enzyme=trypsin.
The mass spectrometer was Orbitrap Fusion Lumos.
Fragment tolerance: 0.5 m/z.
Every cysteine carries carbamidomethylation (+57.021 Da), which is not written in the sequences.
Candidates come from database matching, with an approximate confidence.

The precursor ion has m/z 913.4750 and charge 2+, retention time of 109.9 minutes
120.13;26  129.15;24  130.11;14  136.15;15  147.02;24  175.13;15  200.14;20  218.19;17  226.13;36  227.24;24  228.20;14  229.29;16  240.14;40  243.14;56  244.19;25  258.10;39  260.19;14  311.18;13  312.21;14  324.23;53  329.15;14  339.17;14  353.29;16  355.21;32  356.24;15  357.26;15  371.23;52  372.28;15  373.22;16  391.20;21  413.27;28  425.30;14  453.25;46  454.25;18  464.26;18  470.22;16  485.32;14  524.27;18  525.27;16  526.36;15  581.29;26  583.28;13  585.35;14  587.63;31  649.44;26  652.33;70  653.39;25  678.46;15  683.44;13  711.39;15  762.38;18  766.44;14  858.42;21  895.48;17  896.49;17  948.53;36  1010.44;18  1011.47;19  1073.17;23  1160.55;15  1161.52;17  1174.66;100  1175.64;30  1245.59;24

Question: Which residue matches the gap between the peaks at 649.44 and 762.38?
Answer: A residue mass of 113.08, that of leucine or isoleucine (L/I), matches the observed gap of 112.94.

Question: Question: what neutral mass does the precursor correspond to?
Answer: The neutral mass is 1824.935 Da, from (m/z − 1.00728) × 2.

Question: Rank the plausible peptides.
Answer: [Gln->pyro-Glu]-QVLEQAPEWLNAFVAK, 0.99

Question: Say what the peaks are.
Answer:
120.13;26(imm. F)  129.15;24(y_1-18)  130.11;14(?)  136.15;15(?)  147.02;24(y_1)  175.13;15(?)  200.14;20(y_2-18)  218.19;17(y_2)  226.13;36(?)  227.24;24(?)  228.20;14(?)  229.29;16(?)  240.14;40(?)  243.14;56(?)  244.19;25(?)  258.10;39(?)  260.19;14(?)  311.18;13(?)  312.21;14(?)  324.23;53(b_3)  329.15;14(?)  339.17;14(?)  353.29;16(?)  355.21;32(?)  356.24;15(?)  357.26;15(?)  371.23;52(?)  372.28;15(?)  373.22;16(?)  391.20;21(?)  413.27;28(?)  425.30;14(a_4)  453.25;46(b_4)  454.25;18(b_4+i)  464.26;18(y_4)  470.22;16(?)  485.32;14(?)  524.27;18(?)  525.27;16(?)  526.36;15(?)  581.29;26(b_5)  583.28;13(?)  585.35;14(?)  587.63;31(y_10^2)  649.44;26(y_6)  652.33;70(b_6)  653.39;25(b_6+i)  678.46;15(?)  683.44;13(?)  711.39;15(?)  762.38;18(y_7)  766.44;14(?)  858.42;21(?)  895.48;17(?)  896.49;17(?)  948.53;36(y_8)  1010.44;18(?)  1011.47;19(?)  1073.17;23(?)  1160.55;15(b_10-17)  1161.52;17(?)  1174.66;100(y_10)  1175.64;30(y_10+i)  1245.59;24(y_11)

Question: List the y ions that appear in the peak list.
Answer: y1, y2, y4, y6, y7, y8, y10 and y11.